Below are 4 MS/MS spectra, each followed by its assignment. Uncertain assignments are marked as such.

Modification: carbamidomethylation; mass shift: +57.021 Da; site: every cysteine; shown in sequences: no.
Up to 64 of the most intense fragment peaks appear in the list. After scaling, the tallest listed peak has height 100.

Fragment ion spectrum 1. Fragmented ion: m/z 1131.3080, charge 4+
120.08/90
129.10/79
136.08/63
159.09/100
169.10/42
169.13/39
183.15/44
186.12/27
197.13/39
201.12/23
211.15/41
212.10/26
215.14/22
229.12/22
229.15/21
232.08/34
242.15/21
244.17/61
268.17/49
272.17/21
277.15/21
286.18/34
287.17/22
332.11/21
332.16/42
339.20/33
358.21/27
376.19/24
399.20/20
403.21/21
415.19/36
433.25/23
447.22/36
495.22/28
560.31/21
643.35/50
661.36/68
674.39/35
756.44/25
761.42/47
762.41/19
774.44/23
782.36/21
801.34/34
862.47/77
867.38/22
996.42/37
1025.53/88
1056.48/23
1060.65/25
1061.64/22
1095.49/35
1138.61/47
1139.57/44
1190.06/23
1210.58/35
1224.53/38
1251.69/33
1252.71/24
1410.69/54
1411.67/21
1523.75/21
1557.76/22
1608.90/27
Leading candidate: DLWWHEEVEKYPAYYTPVAMASEDPLFLLYTSGSTGKPK with an M+3 precursor (0.90)
Calculated mass: 4518.1770 Da
Residues the ladder does not order: D1-L2, W3-E6, K10-D24, P25-F27, G33-K37, P38-K39
Labelled peaks: immonium F (120.08) | y1-H2O (129.10) | immonium Y (136.08) | immonium W (159.09) | a2 (201.12) | b2 (229.12) | y2 (244.17) | internal-PVA (268.17) | internal-TGK (287.17) | internal-SED (332.11) | internal-YPA (332.16) | internal-PLF (358.21) | internal-PVAM (399.20) | internal-HEEV (495.22) | y7 (674.39) | y8 (761.42) | y9 (862.47) | b6 (867.38) | b7 (996.42) | y10 (1025.53) | b8 (1095.49) | y11 (1138.61) | b9 (1224.53) | y12 (1251.69) | y15 (1608.90)

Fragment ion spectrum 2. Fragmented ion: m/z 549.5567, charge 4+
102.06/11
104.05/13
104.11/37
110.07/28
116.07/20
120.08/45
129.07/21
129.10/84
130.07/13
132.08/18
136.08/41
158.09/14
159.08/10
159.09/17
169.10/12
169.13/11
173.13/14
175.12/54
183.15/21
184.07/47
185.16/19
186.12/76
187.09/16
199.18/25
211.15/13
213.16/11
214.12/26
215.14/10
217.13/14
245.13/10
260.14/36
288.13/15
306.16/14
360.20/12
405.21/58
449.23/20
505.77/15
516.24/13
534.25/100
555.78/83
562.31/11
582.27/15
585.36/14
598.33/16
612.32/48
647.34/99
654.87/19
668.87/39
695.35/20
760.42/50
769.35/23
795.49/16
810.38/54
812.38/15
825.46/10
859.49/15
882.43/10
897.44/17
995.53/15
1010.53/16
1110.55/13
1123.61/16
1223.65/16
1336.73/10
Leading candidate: NVKGPVREDDILVLLESE[Methyl]R (0.85) / something else (0.15)
Calculated mass: 2194.1957 Da
Precursor error: +0.9 ppm
Residues the ladder does not order: N1-V2, K3-D9, S17-E18
Labelled peaks: immonium E (102.06) | y1-NH3 (158.09) | y1 (175.12) | internal-LV-CO (185.16) | a2 (186.12) | internal-LV (213.16) | b2 (214.12) | y3 (405.21) | y4-H2O (516.24) | y4 (534.25) | b10++ (555.78) | b11++ (612.32) | y5 (647.34) | b12++ (668.87) | y6 (760.42) | y7 (859.49) | b9 (995.53) | b10 (1110.55) | b11 (1223.65) | b12 (1336.73)

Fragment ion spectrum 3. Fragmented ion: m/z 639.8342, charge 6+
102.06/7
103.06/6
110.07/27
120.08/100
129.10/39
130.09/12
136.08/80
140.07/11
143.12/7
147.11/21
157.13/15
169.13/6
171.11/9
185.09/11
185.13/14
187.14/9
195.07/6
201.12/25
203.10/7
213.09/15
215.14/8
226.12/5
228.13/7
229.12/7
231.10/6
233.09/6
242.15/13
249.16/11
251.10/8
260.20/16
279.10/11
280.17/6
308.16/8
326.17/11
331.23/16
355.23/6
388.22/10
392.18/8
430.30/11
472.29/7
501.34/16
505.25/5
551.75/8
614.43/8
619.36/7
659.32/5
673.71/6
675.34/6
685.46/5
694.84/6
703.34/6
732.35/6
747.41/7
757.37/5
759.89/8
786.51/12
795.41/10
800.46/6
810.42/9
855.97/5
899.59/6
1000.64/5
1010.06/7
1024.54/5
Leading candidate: ETLYDLEDKINFSVFPGHQGGPHNHTITALAVALK with an M+1 precursor (0.80) / ETLYDLEDKIN[Deamidated]FSVFPGHQGGPHNHTITALAVALK (0.10)
Labelled peaks, assuming the first: a1 (102.06) | immonium H (110.07) | immonium F (120.08) | y1-H2O (129.10) | y1-NH3 (130.09) | immonium Y (136.08) | internal-AV-CO (143.12) | y1 (147.11) | internal-AL-CO (157.13) | internal-AV (171.11) | internal-AL (185.13) | internal-TL-CO (187.14) | internal-DL-CO (201.12) | a2 (203.10) | b2-H2O (213.09) | internal-TL (215.14) | internal-IN (228.13) | internal-DL (229.12) | b2 (231.10) | internal-AVA (242.15) | internal-YD-CO (251.10) | y2 (260.20) | internal-YD (279.10) | b3-H2O (326.17) | y3 (331.23) | internal-ALAV (355.23) | internal-LYD (392.18) | y4 (430.30) | y5 (501.34) | y6 (614.43) | b11-NH3++ (659.32) | y20+++ (673.71) | y7 (685.46) | b12-H2O++ (732.35) | y8 (786.51) | y16++ (800.46) | y17-NH3++ (855.97) | y9 (899.59) | y10 (1000.64) | y20++ (1010.06)

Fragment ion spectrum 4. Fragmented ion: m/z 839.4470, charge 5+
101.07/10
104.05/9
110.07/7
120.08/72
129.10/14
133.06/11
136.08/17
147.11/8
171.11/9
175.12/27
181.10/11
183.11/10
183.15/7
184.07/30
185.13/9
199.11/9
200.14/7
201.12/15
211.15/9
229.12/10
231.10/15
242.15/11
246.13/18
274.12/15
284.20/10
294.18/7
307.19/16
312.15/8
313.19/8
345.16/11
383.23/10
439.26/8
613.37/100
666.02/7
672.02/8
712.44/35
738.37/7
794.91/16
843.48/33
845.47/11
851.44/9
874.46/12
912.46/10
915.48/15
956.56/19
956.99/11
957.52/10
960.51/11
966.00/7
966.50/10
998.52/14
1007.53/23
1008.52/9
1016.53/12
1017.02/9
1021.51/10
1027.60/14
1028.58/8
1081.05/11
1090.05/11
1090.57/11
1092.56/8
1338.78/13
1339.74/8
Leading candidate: CIAKPENVPETVHLLGATTFVTEVTEP[Oxidation]TLALMVPLLDR with an M+2 precursor (0.90)
Calculated mass: 4190.2007 Da
Residues the ladder does not order: C1-I2, K4-V8, P9-H13, L15-A17, T22-L29, P34-D37
Labelled peaks: immonium M (104.05) | immonium H (110.07) | immonium F (120.08) | internal-LG (171.11) | y1 (175.12) | internal-TV-H2O (183.11) | internal-PL-CO (183.15) | internal-IA (185.13) | internal-AK (200.14) | internal-TV (201.12) | internal-PL (211.15) | internal-EV (229.12) | internal-ET (231.10) | internal-LGA (242.15) | a2 (246.13) | b2 (274.12) | internal-LLG (284.20) | y5++ (307.19) | b3 (345.16) | internal-PLLD (439.26) | y5 (613.37) | y6 (712.44) | b13++ (738.37) | b14++ (794.91) | y7 (843.48) | b8 (912.46) | b17++ (915.48) | y8 (956.56) | b18-H2O++ (956.99) | y17++ (957.52) | b18++ (966.00) | b18++ iso1 (966.50) | b19-H2O++ (1007.53) | b19++ (1016.53) | y9 (1027.60) | b20-H2O++ (1081.05) | b20++ (1090.05)

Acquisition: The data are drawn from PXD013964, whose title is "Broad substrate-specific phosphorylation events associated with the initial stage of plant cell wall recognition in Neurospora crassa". Sample organism: Neurospora crassa. Sample details: strain: FGSC 2489; genotype: wild type; medium: Vogel's salts, pre-grown on 2% sucrose; treatment: cellobiose; dose: 0.5%; time: 2 minute. Proteins were proteolysed with trypsin. Acquired on Q Exactive.